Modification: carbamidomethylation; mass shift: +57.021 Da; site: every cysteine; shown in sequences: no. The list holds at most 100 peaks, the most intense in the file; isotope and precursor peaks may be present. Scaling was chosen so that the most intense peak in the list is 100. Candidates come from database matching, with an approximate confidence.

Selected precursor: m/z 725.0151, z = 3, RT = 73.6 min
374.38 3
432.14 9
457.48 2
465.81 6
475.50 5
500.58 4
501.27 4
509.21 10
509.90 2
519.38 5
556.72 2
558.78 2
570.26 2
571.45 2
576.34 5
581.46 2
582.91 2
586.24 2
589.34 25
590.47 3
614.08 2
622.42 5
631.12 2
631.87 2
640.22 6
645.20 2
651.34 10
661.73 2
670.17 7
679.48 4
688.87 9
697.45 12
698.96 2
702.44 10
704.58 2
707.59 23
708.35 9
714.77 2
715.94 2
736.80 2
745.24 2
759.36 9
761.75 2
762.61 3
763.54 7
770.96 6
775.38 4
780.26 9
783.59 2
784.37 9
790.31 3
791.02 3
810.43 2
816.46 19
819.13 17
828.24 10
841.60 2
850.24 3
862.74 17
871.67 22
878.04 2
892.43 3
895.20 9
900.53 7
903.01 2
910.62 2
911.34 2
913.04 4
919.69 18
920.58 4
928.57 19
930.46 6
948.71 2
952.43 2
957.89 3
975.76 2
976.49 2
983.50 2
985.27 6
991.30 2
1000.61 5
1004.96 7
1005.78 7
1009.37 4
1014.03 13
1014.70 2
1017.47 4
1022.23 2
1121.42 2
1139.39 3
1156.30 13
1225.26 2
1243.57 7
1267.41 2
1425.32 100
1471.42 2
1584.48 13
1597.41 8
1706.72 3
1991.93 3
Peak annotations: y6 589.34, y7 +L 702.44, y8 +G 759.36, y9 +G 816.46, y10 +N 930.46, y10(2+) 465.81, y11 +S 1017.47, y11(2+) 509.21, y12(2+) +F 582.91, y15(2+) +DGG 697.45, y16(2+) +F 770.96, y18(2+) +GG 828.24, y19(2+) +S 871.67, y20(2+) +N 928.57, b4 432.14, b6 +SG 576.34, b8 +GF 780.26, b9 +D 895.20, b10 +G 952.43, b11 +G 1009.37, b12 +F 1156.30, b13 +S 1243.57, b13(2+) 622.42, b14(2+) +N 679.48, b15(2+) +G 707.59, b17 +GL 1584.48, b19(2+) +NT 900.53, b22(2+) +GGL 1014.03, y17-H2O(2+) 790.31, b11-H2O 991.30, b12-NH3 1139.39, b14-H2O(2+) 670.17, b22-H2O(2+) 1004.96, y18-H2O(2+) or y18-NH3(2+) 819.13, y19-H2O(2+) or y19-NH3(2+) 862.74, y6 13C 590.47
Top candidate: GFLNSGGFDGGFSNGGLNTGGLK [0.99]
Modified residues: none | Monoisotopic mass: 2172.0236 Da | Intensity explained: 51% | Bonds covered: 17 of 22 | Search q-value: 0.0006 | Protein match: Uncharacterized protein (NPIL_72661, A0A8X6MMH5) | Protein's organism: Nephila pilipes

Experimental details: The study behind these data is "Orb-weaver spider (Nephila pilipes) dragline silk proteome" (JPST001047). The sample originates from Nephila pilipes. The sample: material: dragline silk. Proteins were cut into peptides with trypsin. The instrument was LTQ Orbitrap. The fragment scans are low resolution (about ±0.5 m/z).